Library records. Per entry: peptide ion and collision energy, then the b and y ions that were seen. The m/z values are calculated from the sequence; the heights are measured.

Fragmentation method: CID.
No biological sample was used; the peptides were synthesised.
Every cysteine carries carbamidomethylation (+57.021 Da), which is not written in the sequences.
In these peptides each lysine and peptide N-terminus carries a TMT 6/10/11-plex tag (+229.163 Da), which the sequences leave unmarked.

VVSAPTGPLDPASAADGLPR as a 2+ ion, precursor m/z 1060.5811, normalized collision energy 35
329.239	5	b1
428.307	8	b2
442.277	39	y4
515.339	13	b3
557.304	4	y5
586.376	22	b4
628.341	2	y6
699.378	2	y7
767.897	3	y16(2+)
784.477	5	b6
786.410	3	y8
803.415	1	y17(2+)
841.498	6	b7
954.500	100	y10
1069.527	1	y11
1166.662	77	b10
1279.664	5	y13
1334.752	2	b12
1336.686	4	y14
1421.784	1	b13
1437.733	2	y15
1492.821	1	b14
1534.786	23	y16
1563.858	3	b15
1605.823	3	y17
1678.885	20	b16
1692.855	6	y18
1791.924	4	y19

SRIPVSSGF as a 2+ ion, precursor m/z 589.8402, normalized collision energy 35
166.086	2	y1
223.108	33	y2
310.140	9	y3
317.202	5	b1
342.224	7	b4(2+)
391.758	28	b5(2+)
397.172	14	y4
431.743	21	y8(2+)
435.274	26	b6(2+)
473.303	47	b2
478.790	40	b7(2+)
496.240	5	y5
507.301	100	b8(2+)
593.293	2	y6
683.440	2	b4
706.377	14	y7
782.509	33	b5
862.478	7	y8
869.541	21	b6
956.573	12	b7
1013.594	16	b8

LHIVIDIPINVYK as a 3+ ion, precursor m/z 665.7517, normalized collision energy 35
297.202	2	b3(2+)
343.254	1	b1
346.736	4	b4(2+)
376.276	23	y1
376.729	5	y4(2+)
403.279	4	b5(2+)
460.792	58	b6(2+)
480.313	3	b2
481.797	50	y6(2+)
517.334	30	b7(2+)
538.339	8	y7(2+)
539.339	65	y2
565.860	17	b8(2+)
593.397	3	b3
595.853	3	y8(2+)
622.402	12	b9(2+)
638.407	19	y3
652.395	6	y9(2+)
679.424	18	b10(2+)
692.466	5	b4
701.929	4	y10(2+)
728.958	100	b11(2+)
752.450	21	y4
805.550	4	b5
810.490	7	b12(2+)
827.000	3	y12(2+)
865.534	5	y5
920.577	22	b6
962.587	32	y6
1033.661	36	b7

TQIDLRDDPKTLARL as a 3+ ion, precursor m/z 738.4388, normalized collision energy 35
459.276	2	b2
514.345	36	y7(2+)
536.303	6	b7(2+)
571.858	7	y8(2+)
572.361	5	b3
573.372	2	y5
593.817	43	b8(2+)
629.372	3	y9(2+)
687.387	72	b4
707.422	11	y10(2+)
763.964	100	y11(2+)
871.496	1	b11(2+)
963.557	2	b13(2+)
1027.682	49	y7
1071.600	4	b7
1142.709	4	y8
1186.627	10	b8

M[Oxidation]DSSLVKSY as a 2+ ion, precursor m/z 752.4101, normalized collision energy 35
377.206	7	b1
492.233	33	b2
579.265	4	b3
618.357	58	b7(2+)
626.371	34	y3
661.873	44	b8(2+)
666.297	4	b4
725.440	20	y4
779.381	10	b5
838.524	10	y5
878.449	17	b6
925.556	14	y6
1012.588	100	y7
1127.615	20	y8

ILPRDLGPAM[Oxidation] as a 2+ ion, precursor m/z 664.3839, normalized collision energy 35
343.254	100	b1
412.763	100	b5(2+)
456.338	100	b2
504.249	50	y5
581.861	100	b9(2+)
619.276	100	y6
824.519	100	b5
872.429	100	y8
985.514	100	y9

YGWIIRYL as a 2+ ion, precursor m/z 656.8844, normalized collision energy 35
295.165	7	y2
393.234	14	b1
450.255	9	b2
451.266	9	y3
509.805	100	b6(2+)
564.350	9	y4
591.337	17	b7(2+)
636.334	30	b3
677.434	11	y5
749.418	65	b4
862.502	32	b5
863.514	26	y6
920.535	42	y7

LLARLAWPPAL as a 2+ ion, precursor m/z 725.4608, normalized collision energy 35
300.192	6	y3
343.254	10	b1
397.245	52	y4
398.784	3	b5(2+)
434.303	5	b6(2+)
456.338	3	b2
462.277	2	y8(2+)
497.795	2	y9(2+)
527.375	36	b3
554.337	4	y10(2+)
575.869	40	b8(2+)
583.324	9	y5
624.395	26	b9(2+)
654.361	11	y6
659.914	100	b10(2+)
683.477	14	b4
796.561	2	b5
867.598	14	b6
923.546	4	y8
994.583	4	y9
1053.677	70	b7
1107.667	12	y10
1150.730	2	b8
1247.783	1	b9
1318.820	2	b10

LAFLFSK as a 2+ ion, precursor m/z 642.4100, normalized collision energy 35
343.254	63	b1
376.276	21	y1
414.291	68	b2
463.308	57	y2
471.287	1	y6(2+)
561.360	86	b3
610.376	100	y3
674.444	68	b4
723.460	70	y4
821.512	36	b5
870.529	77	y5
908.544	12	b6
941.566	96	y6